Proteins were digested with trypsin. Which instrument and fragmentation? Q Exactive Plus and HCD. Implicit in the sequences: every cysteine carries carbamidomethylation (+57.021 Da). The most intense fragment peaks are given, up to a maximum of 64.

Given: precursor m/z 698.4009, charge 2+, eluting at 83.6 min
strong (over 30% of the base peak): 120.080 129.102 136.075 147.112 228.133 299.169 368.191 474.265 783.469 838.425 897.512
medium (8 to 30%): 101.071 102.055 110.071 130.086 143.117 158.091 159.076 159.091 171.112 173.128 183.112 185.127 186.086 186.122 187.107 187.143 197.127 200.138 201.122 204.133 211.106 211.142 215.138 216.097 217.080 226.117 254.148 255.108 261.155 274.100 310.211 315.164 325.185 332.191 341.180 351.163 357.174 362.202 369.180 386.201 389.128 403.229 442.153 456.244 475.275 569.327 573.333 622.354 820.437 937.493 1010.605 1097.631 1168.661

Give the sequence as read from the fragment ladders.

From precursor m/z 698.4009 and charge 2+, the neutral mass comes to 1394.787 Da.

y ladder from the C-terminus, baseline water + proton = 19.018:
y1 147.112: +128.094 = K
y2 204.133: +57.021 = G
y3 332.191: +128.058 = Q
y4 403.229: +71.038 = A
y5 474.265: +71.036 = A
y6 573.333: +99.068 = V
y8 783.469: +210.136 = tentatively L/I + P, order unknown
y9 897.512: +114.043 = N
y11 1097.631: +200.119 = tentatively L/I + S, or T + V, order unknown
y12 1168.661: +71.030 = A
Last y ion to MH+: 227.13 = tentatively A + R, or L/I + N, or Q + V, order unknown

The b ladder begins at 1.007 (a proton) and is read from the N-terminus:
b2 228.133: +227.126 = tentatively A + R, or L/I + N, or Q + V, order unknown
b3 299.169: +71.036 = A
b4 386.201: +87.032 = S

Across the two ladders, b 386.201 to the complement of y 897.512: 113.09 = L/I

That gives <227.126>ASLN<210.136>VAAQGK; these steps do not settle the rest. Mass does not tell L from I, so L stands for either.

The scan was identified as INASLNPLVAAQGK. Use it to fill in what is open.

The gap of 227.126 is IN, calculated 227.127.
The gap of 210.136 is PL, calculated 210.137.
Whole peptide: calculated 1394.788 Da, measured 1394.787.

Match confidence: confident, 99%
Peak identities: y1 = 147.112; y2 = 204.133; y3 = 332.191; y4 = 403.229; y5 = 474.265; y6 = 573.333; y8 = 783.469; y9 = 897.512; y11 = 1097.631; y12 = 1168.661; b2 = 228.133; b3 = 299.169; b4 = 386.201; y1-H2O = 129.102; y1-NH3 = 130.086; y2-H2O = 186.122; y2-NH3 = 187.107; y3-NH3 = 315.164; b2-NH3 = 211.106; b4-H2O = 368.191; a2 = 200.138; int VA-CO = 143.117; int NA-CO = 158.091; int AS = 159.076; int VA = 171.112; int SL-CO = 173.128; int SL-H2O = 183.112; int NA = 186.086; int SL = 201.122; int PL = 211.142; int PLV = 310.211; int LNP = 325.185; imm(Q) = 101.071